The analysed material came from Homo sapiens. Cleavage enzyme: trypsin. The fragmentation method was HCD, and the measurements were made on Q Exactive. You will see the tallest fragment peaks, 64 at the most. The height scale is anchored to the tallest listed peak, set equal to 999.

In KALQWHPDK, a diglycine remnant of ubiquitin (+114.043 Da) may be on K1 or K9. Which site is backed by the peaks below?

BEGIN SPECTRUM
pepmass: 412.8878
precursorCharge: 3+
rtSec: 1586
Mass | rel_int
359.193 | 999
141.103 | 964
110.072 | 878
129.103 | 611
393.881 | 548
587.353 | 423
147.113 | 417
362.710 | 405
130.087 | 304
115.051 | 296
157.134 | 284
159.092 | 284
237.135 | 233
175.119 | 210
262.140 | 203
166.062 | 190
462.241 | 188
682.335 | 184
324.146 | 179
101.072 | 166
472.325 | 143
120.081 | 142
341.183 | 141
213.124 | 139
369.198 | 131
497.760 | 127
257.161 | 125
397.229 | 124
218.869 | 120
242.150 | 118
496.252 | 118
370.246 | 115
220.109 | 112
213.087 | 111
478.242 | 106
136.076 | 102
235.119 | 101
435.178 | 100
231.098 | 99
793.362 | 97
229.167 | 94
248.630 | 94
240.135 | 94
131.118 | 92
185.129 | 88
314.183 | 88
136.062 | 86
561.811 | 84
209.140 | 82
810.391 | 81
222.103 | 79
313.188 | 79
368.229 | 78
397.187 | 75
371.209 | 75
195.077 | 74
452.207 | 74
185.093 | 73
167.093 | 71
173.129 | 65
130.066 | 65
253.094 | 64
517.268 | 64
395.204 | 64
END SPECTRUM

Site assignment: K1 (K(gg)ALQWHPDK). Ion evidence (y1+ at 147.113, y2+ at 262.140 and y3+ at 359.193) fits K1, not K9.

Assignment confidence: 99%
Identified fragments:
101.072 Q immonium
110.072 H immonium
129.103 y1-H2O+
130.087 y1-NH3+
147.113 y1+
159.092 W immonium
248.630 y4++
262.140 y2+
313.188 int(ALQ)
314.183 b2+
341.183 y3-H2O+
359.193 y3+
371.209 b5++
397.187 y6-NH3++
452.207 int(QWH)
462.241 y7++
478.242 y4-H2O+
496.252 y4+
497.760 y8++
682.335 y5+
793.362 y6-NH3+
810.391 y6+